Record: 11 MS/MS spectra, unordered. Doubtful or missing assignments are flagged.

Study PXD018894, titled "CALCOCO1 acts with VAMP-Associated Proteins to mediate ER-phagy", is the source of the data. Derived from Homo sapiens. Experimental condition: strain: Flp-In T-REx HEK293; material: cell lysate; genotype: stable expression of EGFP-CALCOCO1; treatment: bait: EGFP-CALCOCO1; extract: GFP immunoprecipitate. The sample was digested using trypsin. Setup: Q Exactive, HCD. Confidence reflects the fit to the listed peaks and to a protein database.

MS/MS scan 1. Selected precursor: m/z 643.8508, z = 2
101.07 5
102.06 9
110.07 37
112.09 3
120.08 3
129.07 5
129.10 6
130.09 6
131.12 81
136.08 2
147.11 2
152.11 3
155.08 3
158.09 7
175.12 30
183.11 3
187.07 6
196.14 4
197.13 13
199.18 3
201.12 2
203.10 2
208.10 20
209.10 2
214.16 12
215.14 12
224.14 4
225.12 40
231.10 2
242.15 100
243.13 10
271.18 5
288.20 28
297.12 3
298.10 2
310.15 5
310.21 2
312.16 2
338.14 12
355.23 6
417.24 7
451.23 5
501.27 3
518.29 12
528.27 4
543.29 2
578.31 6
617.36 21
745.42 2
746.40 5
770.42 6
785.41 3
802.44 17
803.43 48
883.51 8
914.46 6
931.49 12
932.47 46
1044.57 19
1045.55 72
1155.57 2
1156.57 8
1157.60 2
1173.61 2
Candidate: LQLEGQ[Deamidated]VTELR - 98%
Calculated monoisotopic mass: 1285.6878 Da
Error: -0.6 ppm
Intensity explained: 64%
Fragment annotation: y1 175.12, y2 288.20, y3 417.24, y4 518.29, y5 617.36, y6 746.40, y7 803.43, y8 932.47, y9 1045.55, y10 1173.61, b2 242.15, b3 355.23, y1-17 158.09, y2-17 271.18, y4-17 501.27, y7-18 785.41, y8-18 914.46, y10-17 1156.57, y10-18^2 578.31, b2-18 224.14, b2-17 225.12, a2 214.16, internal-VT-18 183.11, internal-EG 187.07, internal-VT 201.12, internal-TE-28 203.10, internal-LE-28 215.14, internal-TE 231.10, internal-LE 243.13, immonium Q 101.07, immonium E 102.06, immonium R-17 112.09

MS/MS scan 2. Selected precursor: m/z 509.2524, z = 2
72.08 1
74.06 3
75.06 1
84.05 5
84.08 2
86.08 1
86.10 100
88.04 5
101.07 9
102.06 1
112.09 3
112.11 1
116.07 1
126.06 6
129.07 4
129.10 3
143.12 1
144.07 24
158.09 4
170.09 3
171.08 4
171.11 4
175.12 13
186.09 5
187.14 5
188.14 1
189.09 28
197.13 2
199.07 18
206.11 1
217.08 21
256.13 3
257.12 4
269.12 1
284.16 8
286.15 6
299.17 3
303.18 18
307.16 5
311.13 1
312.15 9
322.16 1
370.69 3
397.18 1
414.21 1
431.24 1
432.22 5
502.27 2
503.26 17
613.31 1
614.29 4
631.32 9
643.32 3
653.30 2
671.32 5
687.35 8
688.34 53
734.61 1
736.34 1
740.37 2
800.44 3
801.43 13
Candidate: DTLGQAQ[Deamidated]QR - 95%
Calculated monoisotopic mass: 1016.4887 Da
Error: +1.5 ppm
Intensity explained: 77%
Fragment annotation: y1 175.12, y2 303.18, y3 432.22, y4 503.26, y5 631.32, y6 688.34, y7 801.43, b2 217.08, y1-17 158.09, y2-17 286.15, y3-18 414.21, y5-17 614.29, y6-17 671.32, b2-18 199.07, b3-18 312.15, a1 88.04, a2 189.09, internal-LG-28 143.12, internal-LG 171.11, internal-GQ 186.09, internal-GQA 257.12, internal-LGQ 299.17, immonium T 74.06, immonium Q-17 84.05, immonium L/I 86.10, immonium Q 101.07, immonium R-17 112.09

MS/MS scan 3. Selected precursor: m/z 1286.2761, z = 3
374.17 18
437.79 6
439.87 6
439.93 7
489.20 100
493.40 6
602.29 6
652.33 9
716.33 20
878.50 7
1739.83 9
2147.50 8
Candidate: [Delta:H(2)C(2)]-AFEDLETDDFTTATGHINLPENSQELLLGTYM[Oxidation]TK - 40%
Fragment annotation: y6 716.33, y15 1739.83, b3 374.17, b4 489.20, b5 602.29, y6-64 652.33, y8-64 878.50

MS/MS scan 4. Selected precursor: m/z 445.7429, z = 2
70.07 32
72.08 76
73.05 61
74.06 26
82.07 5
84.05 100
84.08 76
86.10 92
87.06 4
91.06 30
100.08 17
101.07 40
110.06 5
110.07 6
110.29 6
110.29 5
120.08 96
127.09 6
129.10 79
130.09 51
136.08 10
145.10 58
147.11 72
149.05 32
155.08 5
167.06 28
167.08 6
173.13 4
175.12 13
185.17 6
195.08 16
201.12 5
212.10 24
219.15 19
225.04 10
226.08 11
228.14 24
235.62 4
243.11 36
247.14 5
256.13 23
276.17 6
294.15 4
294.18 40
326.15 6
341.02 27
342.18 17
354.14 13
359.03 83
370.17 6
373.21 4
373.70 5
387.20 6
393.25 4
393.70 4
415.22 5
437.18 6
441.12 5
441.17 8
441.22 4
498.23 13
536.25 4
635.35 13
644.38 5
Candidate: [Delta:H(2)C(2)]-TQNQVFK - 90%
Calculated monoisotopic mass: 889.4658 Da
Error: +6.1 ppm
Intensity explained: 52%
Fragment annotation: y1 147.11, y2 294.18, y3 393.25, y5 635.35, b2 256.13, b3 370.17, b4 498.23, y1-18 129.10, y1-17 130.09, y2-18 276.17, a1 100.08, a2 228.14, a3 342.18, immonium V 72.08, immonium T 74.06, immonium Q-17 84.05, immonium K-17 84.08, immonium N 87.06, immonium Q 101.07, immonium F 120.08

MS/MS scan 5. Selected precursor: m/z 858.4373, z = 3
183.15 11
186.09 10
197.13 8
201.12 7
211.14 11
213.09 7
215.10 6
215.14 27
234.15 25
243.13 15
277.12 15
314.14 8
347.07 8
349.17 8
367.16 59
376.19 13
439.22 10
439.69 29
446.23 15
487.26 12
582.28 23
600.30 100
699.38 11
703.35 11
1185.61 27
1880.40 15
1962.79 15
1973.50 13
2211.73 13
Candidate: ELVDIFVVGQQC[Carbamidomethyl]PLFEVPGPN[Deamidated]SK - 90%
Calculated monoisotopic mass: 2572.2883 Da
Error: +0.7 ppm
Intensity explained: 79%
Fragment annotation: y2 234.15, y3 349.17, y4 446.23, y6 600.30, y7 699.38, y11 1185.61, b2 243.13, y4-17^2 215.10, y6-18 582.28, b4-18 439.22, a2 215.14, internal-PL-28 183.15, internal-GQ 186.09, internal-VP 197.13, internal-PL 211.14, internal-PN[Deamidated] 213.09, internal-FE 277.12, internal-GQQ 314.14, internal-PGPN[Deamidated] 367.16, internal-DIF 376.19, internal-PLFE 487.26

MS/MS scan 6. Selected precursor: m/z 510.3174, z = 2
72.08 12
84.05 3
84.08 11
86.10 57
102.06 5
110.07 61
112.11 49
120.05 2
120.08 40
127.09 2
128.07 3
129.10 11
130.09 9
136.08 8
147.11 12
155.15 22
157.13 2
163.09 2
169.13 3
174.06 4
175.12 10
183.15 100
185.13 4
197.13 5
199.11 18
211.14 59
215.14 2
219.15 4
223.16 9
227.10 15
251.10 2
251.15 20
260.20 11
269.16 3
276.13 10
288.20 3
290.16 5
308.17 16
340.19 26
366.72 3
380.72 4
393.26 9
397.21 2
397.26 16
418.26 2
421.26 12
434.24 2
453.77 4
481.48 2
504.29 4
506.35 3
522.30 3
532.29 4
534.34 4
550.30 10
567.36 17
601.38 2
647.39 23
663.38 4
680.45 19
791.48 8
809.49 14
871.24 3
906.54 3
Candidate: no peptide assigned

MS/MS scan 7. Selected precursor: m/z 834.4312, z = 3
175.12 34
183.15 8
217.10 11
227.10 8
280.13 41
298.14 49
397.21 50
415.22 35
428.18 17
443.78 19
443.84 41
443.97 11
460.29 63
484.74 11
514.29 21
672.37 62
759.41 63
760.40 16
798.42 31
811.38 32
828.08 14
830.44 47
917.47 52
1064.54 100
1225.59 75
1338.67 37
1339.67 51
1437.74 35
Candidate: [Formyl]-VTSVVFHPSQDLVFSASPDATIR - 60%; else VTS[Formyl]VVFHPSQDLVFSASPDATIR - 20%; else VT[Formyl]SVVFHPSQDLVFSASPDATIR - 10%
Fragment annotation under the best match: y1 175.12, y4 460.29, y6 672.37, y7 759.41, y8 830.44, y9 917.47, y10 1064.54, y14^2 760.40, b4 415.22, b5 514.29, b7 798.42, b11 1225.59, b12 1338.67, b13 1437.74, b3-18 298.14, b4-18 397.21, internal-PSQD 428.18, b12 isotope 1339.67

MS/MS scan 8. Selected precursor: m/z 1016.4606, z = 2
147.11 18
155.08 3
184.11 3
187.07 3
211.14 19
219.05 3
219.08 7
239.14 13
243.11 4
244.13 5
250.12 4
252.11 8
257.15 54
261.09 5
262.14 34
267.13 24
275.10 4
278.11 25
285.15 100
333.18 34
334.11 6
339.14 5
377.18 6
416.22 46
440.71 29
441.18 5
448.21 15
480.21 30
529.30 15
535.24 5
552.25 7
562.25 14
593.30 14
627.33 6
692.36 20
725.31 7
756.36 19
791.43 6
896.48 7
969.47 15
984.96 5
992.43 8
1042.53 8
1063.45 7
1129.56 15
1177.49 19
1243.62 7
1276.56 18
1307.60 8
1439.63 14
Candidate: [Acetyl]-LEYNYNSHNVYIM[Oxidation]ADK - 90%
Calculated monoisotopic mass: 2030.9044 Da
Error: +1.1 ppm
Intensity explained: 83%
Fragment annotation: y1 147.11, y2 262.14, y3 333.18, y4 480.21, y5 593.30, y6 756.36, y8 969.47, y11 1307.60, b2 285.15, b3 448.21, b4 562.25, b5 725.31, b8 1063.45, b9 1177.49, b10 1276.56, b11 1439.63, y2-18 244.13, y4-64 416.22, y5-64 529.30, y6-64 692.36, y7-64 791.43, y9-64 1042.53, y10-64 1129.56, b2-18 267.13, a2 257.15, internal-AD 187.07, internal-M[Oxidation]A 219.08, internal-YN-28 250.12, internal-HN 252.11, internal-YN 278.11, internal-M[Oxidation]AD 334.11, internal-NSH 339.14, internal-NVY 377.18, internal-YNY 441.18

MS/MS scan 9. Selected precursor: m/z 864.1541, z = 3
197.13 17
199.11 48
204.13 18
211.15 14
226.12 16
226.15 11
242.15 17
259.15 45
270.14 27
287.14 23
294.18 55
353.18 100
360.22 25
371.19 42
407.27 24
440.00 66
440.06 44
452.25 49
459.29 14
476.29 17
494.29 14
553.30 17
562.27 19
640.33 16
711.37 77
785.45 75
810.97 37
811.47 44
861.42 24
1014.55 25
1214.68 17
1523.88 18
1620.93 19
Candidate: [Delta:H(2)C(2)]-TAATVTSALQPPVLSLTQPTQVGVGK - 40%
Fragment annotation: y2 204.13, y4 360.22, y5 459.29, y6^2 294.18, y8 785.45, y10 1014.55, y12 1214.68, y15 1523.88, y16 1620.93, y16^2 810.97, b2 199.11, b3 270.14, b4 371.19, b4-18 353.18, b5-18 452.25, b6-18 553.30, b7-18 640.33, b8-18 711.37, a3 242.15, internal-PV 197.13, internal-QP 226.12, internal-PPVL 407.27, y16^2 isotope 811.47

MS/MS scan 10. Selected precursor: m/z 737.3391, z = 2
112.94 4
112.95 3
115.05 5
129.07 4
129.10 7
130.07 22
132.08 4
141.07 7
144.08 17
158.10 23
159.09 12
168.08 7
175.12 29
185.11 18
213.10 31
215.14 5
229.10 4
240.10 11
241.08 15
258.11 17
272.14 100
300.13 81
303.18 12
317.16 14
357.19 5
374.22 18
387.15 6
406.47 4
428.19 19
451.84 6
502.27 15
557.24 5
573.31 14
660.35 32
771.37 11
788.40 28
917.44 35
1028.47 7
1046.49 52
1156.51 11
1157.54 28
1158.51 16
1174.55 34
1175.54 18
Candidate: [Delta:H(2)C(2)]-SWQEEQSAQAQR - 80%
Fragment annotation: y1 175.12, y2 303.18, y3 374.22, y4 502.27, y5 573.31, y6 660.35, y7 788.40, y8 917.44, y9 1046.49, y10 1174.55, b2 300.13, b3 428.19, b4 557.24, y3-17 357.19, y7-17 771.37, y9-18 1028.47, y10-17 1157.54, a2 272.14, internal-QE-18 240.10, internal-QE 258.11, internal-QEE 387.15, immonium W 159.09

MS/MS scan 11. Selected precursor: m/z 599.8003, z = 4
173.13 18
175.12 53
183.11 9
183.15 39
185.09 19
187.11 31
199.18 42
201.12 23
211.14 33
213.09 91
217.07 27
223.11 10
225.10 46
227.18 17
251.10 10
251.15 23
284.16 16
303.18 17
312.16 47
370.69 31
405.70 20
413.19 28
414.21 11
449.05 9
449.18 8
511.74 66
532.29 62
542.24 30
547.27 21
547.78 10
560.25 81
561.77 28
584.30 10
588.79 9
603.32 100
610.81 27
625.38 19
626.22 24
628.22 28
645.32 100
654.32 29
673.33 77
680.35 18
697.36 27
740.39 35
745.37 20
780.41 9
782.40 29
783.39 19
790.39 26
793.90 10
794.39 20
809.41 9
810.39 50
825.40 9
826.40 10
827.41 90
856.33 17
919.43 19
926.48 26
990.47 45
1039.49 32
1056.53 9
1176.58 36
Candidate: HGITELHPDVVSYVSHATQQR with a sodium ion in place of a proton (+21.982 Da) (unlocalised) - 90%
Fragment annotation: y1 175.12, y2 303.18, y4 532.29, y5 603.32, y6 740.39, y6^2 370.69, y7 827.41, y7^2 414.21, y8 926.48, y10 1176.58, y10^2 588.79, y13^2 745.37, y14^2 793.90, b5 560.25, b6 673.33, b7 810.39, b7^2 405.70, b9^2 511.74, b11^2 610.81, b12^2 654.32, y7-18 809.41, b5-18 542.24, b12-18^2 645.32, internal-PD-28 185.09, internal-VS 187.11, internal-PD 213.09, internal-SY-28 223.11, internal-SH 225.10, internal-SY 251.10, internal-LH 251.15, internal-PDV 312.16